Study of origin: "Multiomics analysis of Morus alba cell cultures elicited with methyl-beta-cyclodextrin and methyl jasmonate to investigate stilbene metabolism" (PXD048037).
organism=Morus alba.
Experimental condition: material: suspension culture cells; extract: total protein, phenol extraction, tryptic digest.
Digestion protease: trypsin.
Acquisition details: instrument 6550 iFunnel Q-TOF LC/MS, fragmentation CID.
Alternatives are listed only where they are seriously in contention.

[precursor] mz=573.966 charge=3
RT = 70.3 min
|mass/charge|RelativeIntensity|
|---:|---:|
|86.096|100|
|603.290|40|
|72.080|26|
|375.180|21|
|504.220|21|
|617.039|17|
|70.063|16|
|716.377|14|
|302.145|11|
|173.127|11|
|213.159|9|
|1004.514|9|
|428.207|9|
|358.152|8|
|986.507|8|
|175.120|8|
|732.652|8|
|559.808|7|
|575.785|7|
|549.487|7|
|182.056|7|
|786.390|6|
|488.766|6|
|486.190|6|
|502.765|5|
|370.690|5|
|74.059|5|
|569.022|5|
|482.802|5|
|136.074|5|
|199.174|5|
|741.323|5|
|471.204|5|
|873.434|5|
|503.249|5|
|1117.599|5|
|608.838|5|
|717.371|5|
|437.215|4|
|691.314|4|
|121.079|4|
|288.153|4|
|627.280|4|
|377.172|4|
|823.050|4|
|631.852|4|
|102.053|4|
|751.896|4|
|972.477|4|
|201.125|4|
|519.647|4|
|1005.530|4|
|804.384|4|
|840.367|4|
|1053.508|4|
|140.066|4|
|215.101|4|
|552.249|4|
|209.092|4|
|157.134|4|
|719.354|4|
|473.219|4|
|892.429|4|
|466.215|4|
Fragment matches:
mz,ion
175.120,y1+ +R
375.180,y3+ +PC
504.220,y4+ +E
603.290,y5+ +V
302.145,y5++
716.377,y6+ +I
691.314,b6+
1004.514,b9+ +ISL
502.765,b9++
1117.599,b10+ +I
608.838,b11++ +V
358.152,y3-NH3+
786.390,b7-H2O+
873.434,b8-H2O+
437.215,b8-H2O++
986.507,b9-H2O+
173.127,int SI-CO
201.125,int SI
213.159,int IV
288.153,int SIS
70.063,imm P
72.080,imm V
86.096,imm L/I
136.074,imm Y
Possible sequences:
1. VFHYGSISLIVEPCR (highly likely)
Explained intensity: 63%; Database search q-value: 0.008; Observed mass: 1718.876 Da; Residues whose order the peaks leave open: V1-S6, I7-L9, P13-C14